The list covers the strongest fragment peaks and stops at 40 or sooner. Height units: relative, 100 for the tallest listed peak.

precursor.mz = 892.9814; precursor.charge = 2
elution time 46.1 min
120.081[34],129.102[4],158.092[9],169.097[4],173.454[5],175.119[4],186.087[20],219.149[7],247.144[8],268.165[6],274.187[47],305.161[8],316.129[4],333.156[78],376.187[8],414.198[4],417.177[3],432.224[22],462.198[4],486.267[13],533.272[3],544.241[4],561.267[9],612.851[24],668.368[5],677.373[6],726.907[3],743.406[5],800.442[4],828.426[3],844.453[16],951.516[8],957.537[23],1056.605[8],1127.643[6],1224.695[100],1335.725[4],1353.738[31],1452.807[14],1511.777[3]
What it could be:
1. NAFVEPAVITEKPDVR: very high
Mods: none
Calculated mass: 1783.9468 Da
Explained intensity: 95%
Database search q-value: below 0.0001
Protein match: Glutamine--tRNA ligase (glnS, A0AA86AL08)
Species: Sulfurospirillum multivorans
Fragment ions: 175.119 y1; 274.187 y2; 486.267 y4; 743.406 y6; 844.453 y7; 957.537 y8; 1056.605 y9; 1127.643 y10; 1224.695 y11; 612.851 y11 2+; 1353.738 y12; 677.373 y12 2+; 1452.807 y13; 726.907 y13 2+; 800.442 y14 2+; 186.087 b2; 333.156 b3; 432.224 b4; 561.267 b5; 828.426 b8; 1511.777 b14; 1335.725 y12-H2O; 668.368 y12-H2O 2+; 316.129 b3-NH3; 544.241 b5-NH3; 158.092 a2; 305.161 a3; 533.272 a5; 169.097 int(PA); 219.149 int(FV-CO); 247.144 int(FV); 268.165 int(PAV); 376.187 int(FVE); 120.081 Imm-F

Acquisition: The study covers Sulfurospirillum multivorans and Sulfurospirillum cavolei NBRC 109482. Sample details: material: cells; extract: crude extract, short SDS gel cleanup. Peptides were generated by digestion with trypsin. Fragmentation: HCD; instrument: Orbitrap Fusion.